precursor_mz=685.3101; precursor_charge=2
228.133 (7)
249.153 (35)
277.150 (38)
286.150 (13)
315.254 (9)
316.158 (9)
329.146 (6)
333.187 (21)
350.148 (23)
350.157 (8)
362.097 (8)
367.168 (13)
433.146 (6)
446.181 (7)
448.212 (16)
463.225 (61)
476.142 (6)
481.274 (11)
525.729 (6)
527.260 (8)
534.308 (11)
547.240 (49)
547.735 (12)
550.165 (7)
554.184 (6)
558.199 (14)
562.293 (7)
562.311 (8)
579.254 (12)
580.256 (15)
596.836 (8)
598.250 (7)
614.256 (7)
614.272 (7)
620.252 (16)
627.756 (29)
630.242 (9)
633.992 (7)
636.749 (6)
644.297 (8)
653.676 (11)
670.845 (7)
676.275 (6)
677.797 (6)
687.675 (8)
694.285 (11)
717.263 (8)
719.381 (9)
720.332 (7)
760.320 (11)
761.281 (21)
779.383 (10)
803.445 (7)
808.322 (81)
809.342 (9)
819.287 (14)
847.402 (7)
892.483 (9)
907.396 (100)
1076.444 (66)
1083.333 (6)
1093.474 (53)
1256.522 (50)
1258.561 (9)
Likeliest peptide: IYWVNDMDWK [99%]
Monoisotopic mass: 1368.6173 Da
Error: -8.5 ppm
Share of listed intensity explained: 63%
Bond coverage: 8 of 9
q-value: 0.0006
Measured neutral mass: 1368.606 Da
Fragment assignments: 249.153 (a2), 277.150 (b2), 286.150 (int. WV), 316.158 (y2-NH3), 333.187 (y2), 350.148 (int. YW), 362.097 (int. DMD), 448.212 (y3), 463.225 (b3), 476.142 (int. NDMD), 547.240 (y8²⁺), 562.311 (b4), 579.254 (y4), 620.252 (y9-NH3²⁺), 676.275 (y5-H2O), 694.285 (y5), 808.322 (y6), 907.396 (y7), 1076.444 (y8-NH3), 1093.474 (y8), 1256.522 (y9)

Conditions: Protease for the digest: trypsin.